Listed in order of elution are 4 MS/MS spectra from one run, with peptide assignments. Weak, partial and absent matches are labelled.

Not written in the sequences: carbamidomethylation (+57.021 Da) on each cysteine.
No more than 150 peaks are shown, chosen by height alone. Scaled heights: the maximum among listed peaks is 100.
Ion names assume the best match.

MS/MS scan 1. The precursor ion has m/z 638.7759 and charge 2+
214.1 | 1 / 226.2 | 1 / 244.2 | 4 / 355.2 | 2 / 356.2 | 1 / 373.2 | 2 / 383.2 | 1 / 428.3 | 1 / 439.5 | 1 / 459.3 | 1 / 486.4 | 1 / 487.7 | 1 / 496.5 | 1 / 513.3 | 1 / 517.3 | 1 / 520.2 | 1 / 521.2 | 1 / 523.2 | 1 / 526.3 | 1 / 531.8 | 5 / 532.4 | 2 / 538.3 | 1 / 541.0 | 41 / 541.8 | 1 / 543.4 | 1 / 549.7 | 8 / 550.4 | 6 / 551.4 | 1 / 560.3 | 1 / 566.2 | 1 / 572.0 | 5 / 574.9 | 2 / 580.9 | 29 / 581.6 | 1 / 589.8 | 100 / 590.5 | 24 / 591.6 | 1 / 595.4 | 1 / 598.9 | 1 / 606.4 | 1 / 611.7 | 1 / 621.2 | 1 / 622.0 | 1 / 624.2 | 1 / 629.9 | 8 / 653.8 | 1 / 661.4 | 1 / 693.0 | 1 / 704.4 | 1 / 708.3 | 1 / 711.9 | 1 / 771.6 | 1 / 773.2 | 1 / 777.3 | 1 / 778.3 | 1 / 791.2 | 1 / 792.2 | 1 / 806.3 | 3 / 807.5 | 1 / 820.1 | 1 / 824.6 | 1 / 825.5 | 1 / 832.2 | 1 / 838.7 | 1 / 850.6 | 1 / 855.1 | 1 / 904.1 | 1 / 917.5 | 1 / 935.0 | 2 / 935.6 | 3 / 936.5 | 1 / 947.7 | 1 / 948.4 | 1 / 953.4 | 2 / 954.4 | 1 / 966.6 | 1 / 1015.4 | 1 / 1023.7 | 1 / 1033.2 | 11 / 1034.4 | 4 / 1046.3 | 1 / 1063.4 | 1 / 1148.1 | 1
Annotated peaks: 244.2 (y2 +PK) | 373.2 (y3 +E) | 1033.2 (b8) | 355.2 (y3-H2O) | 806.3 (b7-H3PO4) | 589.8 (precursor-H3PO4++) | 629.9 (precursor-H2O++) | 1034.4 (b8 iso1)
Interpretation: RGS(+79.97)RS(+79.97)SIEPK (35%); else RGSRS(+79.97)S(+79.97)IEPK (25%); else RGS(+79.97)RSS(+79.97)IEPK (25%)
The site of the modification is ambiguous.

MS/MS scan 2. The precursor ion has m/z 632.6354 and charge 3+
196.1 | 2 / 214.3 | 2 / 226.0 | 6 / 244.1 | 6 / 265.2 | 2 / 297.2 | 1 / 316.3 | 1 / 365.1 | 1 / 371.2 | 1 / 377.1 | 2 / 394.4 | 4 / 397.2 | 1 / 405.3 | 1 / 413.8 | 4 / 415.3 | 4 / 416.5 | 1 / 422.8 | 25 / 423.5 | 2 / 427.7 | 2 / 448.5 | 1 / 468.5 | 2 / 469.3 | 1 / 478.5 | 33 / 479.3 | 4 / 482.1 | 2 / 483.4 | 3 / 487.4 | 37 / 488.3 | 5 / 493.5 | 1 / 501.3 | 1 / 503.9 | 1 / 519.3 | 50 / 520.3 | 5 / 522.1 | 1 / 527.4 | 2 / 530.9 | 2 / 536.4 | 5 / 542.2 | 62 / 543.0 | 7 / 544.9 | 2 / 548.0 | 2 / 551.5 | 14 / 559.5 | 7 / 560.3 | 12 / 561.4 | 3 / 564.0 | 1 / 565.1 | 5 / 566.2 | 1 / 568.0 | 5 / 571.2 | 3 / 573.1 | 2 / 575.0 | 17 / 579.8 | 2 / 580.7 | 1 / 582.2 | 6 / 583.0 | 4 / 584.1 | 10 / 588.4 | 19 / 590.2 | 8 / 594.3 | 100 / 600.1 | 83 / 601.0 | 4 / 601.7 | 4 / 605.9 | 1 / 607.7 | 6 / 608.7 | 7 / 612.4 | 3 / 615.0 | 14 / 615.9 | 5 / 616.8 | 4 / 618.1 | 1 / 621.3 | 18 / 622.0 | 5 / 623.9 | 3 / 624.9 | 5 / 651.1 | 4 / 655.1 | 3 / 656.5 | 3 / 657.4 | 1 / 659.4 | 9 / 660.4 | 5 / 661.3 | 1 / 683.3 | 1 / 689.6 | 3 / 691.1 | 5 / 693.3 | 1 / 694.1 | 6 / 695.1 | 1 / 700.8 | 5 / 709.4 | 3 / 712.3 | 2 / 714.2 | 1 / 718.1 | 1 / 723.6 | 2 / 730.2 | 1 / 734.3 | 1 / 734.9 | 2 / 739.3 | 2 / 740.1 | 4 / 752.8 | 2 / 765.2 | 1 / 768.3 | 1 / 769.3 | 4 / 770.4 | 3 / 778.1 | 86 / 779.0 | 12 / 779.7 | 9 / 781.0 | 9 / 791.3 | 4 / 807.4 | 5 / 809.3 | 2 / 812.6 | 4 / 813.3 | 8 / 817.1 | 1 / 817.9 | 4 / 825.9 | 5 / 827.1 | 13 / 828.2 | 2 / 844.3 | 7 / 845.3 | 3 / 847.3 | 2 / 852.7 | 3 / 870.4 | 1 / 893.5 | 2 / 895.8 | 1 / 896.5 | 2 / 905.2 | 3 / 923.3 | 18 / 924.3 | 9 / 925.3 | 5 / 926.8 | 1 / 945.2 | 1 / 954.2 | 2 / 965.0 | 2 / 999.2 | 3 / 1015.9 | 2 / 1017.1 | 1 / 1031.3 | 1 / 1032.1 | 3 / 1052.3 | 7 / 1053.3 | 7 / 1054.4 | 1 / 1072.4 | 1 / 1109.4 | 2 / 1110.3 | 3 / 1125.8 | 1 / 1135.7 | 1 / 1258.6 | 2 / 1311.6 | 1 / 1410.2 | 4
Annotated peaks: 560.3 (y5) | 659.4 (y6 +V) | 844.3 (y8 +GK) | 422.8 (y8++) | 487.4 (y9++ +E) | 594.3 (y11++ +VD) | 694.1 (y13++ +KA) | 575.0 (y16+++ +S(+79.97)PA) | 709.4 (b7) | 923.3 (b9 +VD) | 1052.3 (b10 +E) | 827.1 (b16++) | 584.1 (b17+++ +P) | 812.6 (y16-H3PO4++) | 519.3 (y15+++ or b16-H3PO4+++) | 542.2 (y5-H2O or y16-H3PO4+++) | 551.5 (b17-H3PO4+++ or b16+++) | 778.1 (y15++ or b16-H3PO4++) | 600.1 (precursor-H3PO4+++) | 561.4 (y5 iso1) | 845.3 (y8 iso1) | 924.3 (b9 iso1)
Interpretation: SSS(+79.97)PAKAVDEGKVNMAPK (75%); else S(+79.97)SSPAKAVDEGKVNMAPK (15%); else SS(+79.97)SPAKAVDEGKVNMAPK (10%)
The site of the modification is ambiguous.

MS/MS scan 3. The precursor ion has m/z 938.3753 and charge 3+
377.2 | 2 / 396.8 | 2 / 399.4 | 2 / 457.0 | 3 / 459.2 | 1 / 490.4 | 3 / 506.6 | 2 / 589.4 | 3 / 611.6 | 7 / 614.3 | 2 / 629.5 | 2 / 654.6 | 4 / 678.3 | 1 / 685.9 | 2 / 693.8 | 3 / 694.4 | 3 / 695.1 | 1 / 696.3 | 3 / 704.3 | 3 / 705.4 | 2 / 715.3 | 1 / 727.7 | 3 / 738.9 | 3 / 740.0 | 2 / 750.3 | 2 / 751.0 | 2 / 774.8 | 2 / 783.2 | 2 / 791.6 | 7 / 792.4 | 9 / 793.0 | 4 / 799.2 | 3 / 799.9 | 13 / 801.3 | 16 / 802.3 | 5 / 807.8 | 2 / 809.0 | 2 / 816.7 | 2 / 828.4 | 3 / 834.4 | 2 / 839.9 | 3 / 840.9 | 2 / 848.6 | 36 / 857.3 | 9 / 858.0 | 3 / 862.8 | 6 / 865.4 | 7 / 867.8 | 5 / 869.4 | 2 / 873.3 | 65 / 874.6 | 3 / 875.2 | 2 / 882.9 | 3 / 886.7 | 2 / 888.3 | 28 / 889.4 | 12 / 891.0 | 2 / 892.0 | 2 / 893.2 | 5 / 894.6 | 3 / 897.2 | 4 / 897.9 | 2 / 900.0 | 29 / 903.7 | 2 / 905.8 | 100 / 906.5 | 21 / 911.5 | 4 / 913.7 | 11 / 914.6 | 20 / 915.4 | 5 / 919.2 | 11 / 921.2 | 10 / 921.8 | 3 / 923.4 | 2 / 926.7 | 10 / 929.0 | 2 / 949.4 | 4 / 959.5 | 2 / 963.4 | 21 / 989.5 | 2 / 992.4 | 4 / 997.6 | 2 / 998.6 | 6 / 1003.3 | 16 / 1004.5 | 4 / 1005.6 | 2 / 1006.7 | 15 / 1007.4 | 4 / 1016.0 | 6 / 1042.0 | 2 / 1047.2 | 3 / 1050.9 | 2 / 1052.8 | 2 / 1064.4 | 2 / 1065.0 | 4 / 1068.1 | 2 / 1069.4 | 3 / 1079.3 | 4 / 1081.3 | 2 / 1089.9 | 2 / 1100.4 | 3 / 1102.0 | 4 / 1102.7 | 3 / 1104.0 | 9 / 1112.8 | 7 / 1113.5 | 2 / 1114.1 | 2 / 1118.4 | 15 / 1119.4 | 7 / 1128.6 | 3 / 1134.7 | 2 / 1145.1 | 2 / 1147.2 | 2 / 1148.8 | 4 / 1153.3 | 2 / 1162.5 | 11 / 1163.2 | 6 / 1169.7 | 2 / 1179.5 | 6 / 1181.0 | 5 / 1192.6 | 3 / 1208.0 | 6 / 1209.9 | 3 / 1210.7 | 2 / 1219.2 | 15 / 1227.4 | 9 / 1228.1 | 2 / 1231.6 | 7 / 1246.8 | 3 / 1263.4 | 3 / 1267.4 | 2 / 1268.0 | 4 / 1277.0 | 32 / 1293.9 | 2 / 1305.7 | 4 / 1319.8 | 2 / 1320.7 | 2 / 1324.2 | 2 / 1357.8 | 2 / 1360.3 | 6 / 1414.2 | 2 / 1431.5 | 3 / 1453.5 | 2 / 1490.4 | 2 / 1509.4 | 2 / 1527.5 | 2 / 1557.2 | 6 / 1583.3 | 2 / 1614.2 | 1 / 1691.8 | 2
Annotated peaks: 704.3 (y6) | 801.3 (y7 +P) | 888.3 (y8 +S) | 1003.3 (y9 +D) | 1118.4 (y10 +D) | 1231.6 (y11 +L) | 893.2 (y15++) | 1208.0 (y20++) | 1453.5 (b11) | 963.4 (b15++) | 1162.5 (b19++) | 1219.2 (b20++ +L) | 1277.0 (b21++ +D) | 799.2 (b13-H3PO4++) | 857.3 (b14-H3PO4++) | 914.6 (b15-H3PO4++) | 1104.0 (b18-H2O++) | 1113.5 (b19-H3PO4++) | 1227.4 (b21-H3PO4++) | 848.6 (b13++ or y21+++) | 1006.7 (b16++ or b17-H3PO4++) | 905.8 (precursor-H3PO4+++) | 705.4 (y6 iso1) | 802.3 (y7 iso1) | 889.4 (y8 iso1) | 1004.5 (y9 iso1) | 1119.4 (y10 iso1)
Interpretation: NRKPDYSS(+79.97)S(+79.97)EEELDDSPDVLDSR (30%); else NRKPDYS(+79.97)SS(+79.97)EEELDDSPDVLDSR (30%); else NRKPDYS(+79.97)S(+79.97)SEEELDDSPDVLDSR (20%); else NRKPDY(+79.97)SSS(+79.97)EEELDDSPDVLDSR (10%)
The site of the modification is ambiguous.

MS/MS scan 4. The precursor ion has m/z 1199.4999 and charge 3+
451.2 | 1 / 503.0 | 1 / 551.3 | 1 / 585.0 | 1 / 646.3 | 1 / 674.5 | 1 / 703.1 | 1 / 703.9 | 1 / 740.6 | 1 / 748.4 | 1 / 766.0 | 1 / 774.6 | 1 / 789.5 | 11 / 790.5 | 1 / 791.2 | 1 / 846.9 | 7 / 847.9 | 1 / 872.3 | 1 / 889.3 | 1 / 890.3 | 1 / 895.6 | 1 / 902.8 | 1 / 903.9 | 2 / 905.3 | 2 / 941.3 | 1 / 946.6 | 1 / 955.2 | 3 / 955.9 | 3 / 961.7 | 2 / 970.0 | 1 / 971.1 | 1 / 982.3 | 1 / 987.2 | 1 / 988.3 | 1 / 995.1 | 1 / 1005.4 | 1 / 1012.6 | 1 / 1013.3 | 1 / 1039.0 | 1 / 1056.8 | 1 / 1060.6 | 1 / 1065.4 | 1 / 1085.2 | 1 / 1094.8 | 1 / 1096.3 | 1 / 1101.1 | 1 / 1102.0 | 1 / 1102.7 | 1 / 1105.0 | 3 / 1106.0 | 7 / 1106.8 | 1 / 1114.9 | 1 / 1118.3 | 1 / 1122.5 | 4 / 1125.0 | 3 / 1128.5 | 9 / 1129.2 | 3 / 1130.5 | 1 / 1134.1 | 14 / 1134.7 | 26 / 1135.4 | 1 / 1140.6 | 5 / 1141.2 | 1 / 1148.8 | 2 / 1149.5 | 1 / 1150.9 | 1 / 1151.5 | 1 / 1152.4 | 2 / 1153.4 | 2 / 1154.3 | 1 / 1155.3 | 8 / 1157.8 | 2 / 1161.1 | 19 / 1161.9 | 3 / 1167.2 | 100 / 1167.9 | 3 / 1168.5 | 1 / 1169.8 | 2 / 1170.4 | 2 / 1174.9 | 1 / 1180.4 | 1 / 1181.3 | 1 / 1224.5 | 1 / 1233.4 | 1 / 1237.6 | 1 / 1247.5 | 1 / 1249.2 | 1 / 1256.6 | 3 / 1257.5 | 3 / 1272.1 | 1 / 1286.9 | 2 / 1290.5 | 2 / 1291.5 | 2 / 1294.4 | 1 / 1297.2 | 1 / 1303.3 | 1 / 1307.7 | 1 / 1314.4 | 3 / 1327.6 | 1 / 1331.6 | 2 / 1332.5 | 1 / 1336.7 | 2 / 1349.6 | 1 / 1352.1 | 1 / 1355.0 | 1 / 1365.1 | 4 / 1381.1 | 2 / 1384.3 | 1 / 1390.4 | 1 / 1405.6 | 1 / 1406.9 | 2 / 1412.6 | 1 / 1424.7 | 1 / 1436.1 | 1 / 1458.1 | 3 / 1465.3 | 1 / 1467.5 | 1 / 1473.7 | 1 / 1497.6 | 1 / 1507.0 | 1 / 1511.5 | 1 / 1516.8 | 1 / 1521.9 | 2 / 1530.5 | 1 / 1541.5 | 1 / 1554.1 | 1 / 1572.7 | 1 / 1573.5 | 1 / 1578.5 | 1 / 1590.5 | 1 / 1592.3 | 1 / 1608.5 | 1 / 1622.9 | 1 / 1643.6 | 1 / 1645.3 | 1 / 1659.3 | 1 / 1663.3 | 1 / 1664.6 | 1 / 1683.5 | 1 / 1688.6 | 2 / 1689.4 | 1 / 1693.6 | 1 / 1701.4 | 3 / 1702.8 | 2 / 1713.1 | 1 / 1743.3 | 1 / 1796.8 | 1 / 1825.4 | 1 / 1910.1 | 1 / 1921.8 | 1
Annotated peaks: 789.5 (y14++) | 955.2 (y17++ +TDD) | 1256.6 (y22++) | 1134.7 (y29+++) | 1331.6 (b11) | 1688.6 (b14 +LED) | 903.9 (b16-H3PO4++) | 961.7 (b17-H3PO4++) | 1105.0 (b20-H3PO4++) | 1458.1 (b26-H3PO4++) | 1702.8 (b30-H2O++) | 1167.2 (precursor-H3PO4+++) | 1332.5 (b11 iso1)
Interpretation: HGS(+79.97)SRS(+79.97)VVDMDLEDTDDGDDNAPLFYQPGKR (30%); else HGSS(+79.97)RS(+79.97)VVDMDLEDTDDGDDNAPLFYQPGKR (30%); else HGS(+79.97)S(+79.97)RSVVDMDLEDTDDGDDNAPLFYQPGKR (25%)
The site of the modification is ambiguous.

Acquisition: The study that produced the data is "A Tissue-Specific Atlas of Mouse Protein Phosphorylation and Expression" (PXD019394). The sample analysed here came from Mus musculus. Conditions of this sample: run type: fraction series; material: testis; extract: phosphopeptides, SCX-IMAC enrichment; fraction: 12. Cleavage enzyme: trypsin. Acquisition details: instrument LTQ Orbitrap, fragmentation CID. MS2 resolution: low (0.5 m/z tolerance).